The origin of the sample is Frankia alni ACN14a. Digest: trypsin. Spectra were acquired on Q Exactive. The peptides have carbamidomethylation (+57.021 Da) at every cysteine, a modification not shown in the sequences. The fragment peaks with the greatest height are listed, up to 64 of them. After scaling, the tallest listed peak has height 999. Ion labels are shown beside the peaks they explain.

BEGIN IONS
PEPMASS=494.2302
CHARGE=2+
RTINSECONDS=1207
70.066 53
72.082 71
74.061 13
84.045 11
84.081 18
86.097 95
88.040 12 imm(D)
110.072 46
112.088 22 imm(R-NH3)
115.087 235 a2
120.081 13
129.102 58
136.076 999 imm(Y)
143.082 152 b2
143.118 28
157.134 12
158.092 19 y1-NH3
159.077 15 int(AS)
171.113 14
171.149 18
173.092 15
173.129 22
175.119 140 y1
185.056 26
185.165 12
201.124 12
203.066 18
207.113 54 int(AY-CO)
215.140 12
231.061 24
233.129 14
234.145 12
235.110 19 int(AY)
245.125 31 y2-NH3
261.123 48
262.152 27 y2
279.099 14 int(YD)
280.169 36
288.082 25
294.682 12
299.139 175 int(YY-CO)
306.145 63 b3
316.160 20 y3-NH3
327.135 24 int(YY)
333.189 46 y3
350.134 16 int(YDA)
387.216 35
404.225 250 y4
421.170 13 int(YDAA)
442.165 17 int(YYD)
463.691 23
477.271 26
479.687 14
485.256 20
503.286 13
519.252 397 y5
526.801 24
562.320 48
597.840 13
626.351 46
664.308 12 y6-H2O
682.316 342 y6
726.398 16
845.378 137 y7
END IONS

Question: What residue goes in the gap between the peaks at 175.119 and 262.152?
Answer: Taking the difference yields 87.033, in agreement with serine (S), residue mass 87.032.

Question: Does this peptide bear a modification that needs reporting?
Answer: No reportable modification.

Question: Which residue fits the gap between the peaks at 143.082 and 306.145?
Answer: Gap 163.063: tyrosine (Y), residue mass 163.063.

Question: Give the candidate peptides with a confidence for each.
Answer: AAYYDAASR
Match confidence: very strong
Close rivals: nothing close

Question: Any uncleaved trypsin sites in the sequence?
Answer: None.

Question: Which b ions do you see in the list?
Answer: b2 and b3.

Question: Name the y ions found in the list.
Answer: y1, y2, y3, y4, y5, y6 and y7.

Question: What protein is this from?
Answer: Acyl-CoA dehydrogenase (FRAAL3160, Q0RL01), residues 301 to 309.